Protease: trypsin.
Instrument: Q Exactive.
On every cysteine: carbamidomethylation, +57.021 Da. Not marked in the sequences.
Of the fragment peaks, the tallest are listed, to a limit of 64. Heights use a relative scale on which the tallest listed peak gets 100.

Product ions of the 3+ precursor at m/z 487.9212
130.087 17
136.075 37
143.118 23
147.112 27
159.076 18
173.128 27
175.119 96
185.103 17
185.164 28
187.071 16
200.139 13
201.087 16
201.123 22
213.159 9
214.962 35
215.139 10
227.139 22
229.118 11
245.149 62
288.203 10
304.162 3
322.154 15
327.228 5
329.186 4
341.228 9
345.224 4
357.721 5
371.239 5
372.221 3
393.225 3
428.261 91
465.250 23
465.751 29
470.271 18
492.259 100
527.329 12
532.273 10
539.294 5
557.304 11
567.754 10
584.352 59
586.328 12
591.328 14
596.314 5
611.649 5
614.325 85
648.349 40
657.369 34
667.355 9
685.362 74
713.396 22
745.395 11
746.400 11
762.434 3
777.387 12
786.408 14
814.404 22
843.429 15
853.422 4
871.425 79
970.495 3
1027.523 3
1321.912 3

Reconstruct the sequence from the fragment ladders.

Precursor record: m/z 487.9212 | charge 3+ | neutral mass 1460.742 Da.

y ladder, read from the C-terminal end, beginning with water plus a proton (19.018):
y1 175.119: +156.101 = R
y2 322.154: +147.035 = M(+15.99)
y4 492.259: +170.105 = maybe A + V, or G + L/I; order not shown
y5 591.328: +99.069 = V
y6 648.349: +57.021 = G
y7 777.387: +129.038 = E
Step from the last y ion to MH+: 684.36 = a stretch that the mass alone does not identify

Reading the b ions from the N-terminus, with a proton (1.007) as the start:
b(n) 341.228: +340.221 = a stretch that the mass alone does not identify
b(n) 470.271: +129.043 = E
b(n) 557.304: +87.033 = S
b(n) 614.325: +57.021 = G
b(n) 685.362: +71.037 = A
b(n) 814.404: +129.042 = E
b(n) 871.425: +57.021 = G
b(n) 970.495: +99.070 = V
b(n) 1027.523: +57.028 = G
Gap from the last b ion to MH+ - H2O: 416.22 = a stretch that the mass alone does not identify

Given the precursor mass, the b ion at 1027.523 and the y ion at 322.154 break bonds that are 113.08 apart: L/I

Sequence with mass gaps: {340.221}ESGAEGVGLM(+15.99)R. Read L as L or I.

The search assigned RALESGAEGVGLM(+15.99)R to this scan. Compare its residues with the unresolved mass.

340.221 Da is RAL, whose residues add up to 340.222.
Whole peptide: calculated 1460.741 Da, measured 1460.742.

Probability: 0.99
Matched peaks:
* 159.08 = int. EG-CO
* 175.12 = y1
* 187.07 = int. EG
* 201.09 = int. AE
* 322.15 = y2
* 341.23 = b3
* 371.24 = y3-CH4SO
* 428.26 = y4-CH4SO
* 470.27 = b4
* 492.26 = y4
* 527.33 = y5-CH4SO
* 539.29 = b5-H2O
* 557.30 = b5
* 584.35 = y6-CH4SO
* 586.33 = a6
* 591.33 = y5
* 596.31 = b6-H2O
* 614.33 = b6
* 648.35 = y6
* 657.37 = a7
* 667.36 = b7-H2O
* 685.36 = b7
* 713.40 = y7-CH4SO
* 777.39 = y7
* 786.41 = a8
* 814.40 = b8
* 843.43 = a9
* 853.42 = b9-H2O
* 871.43 = b9
* 970.50 = b10
* 1027.52 = b11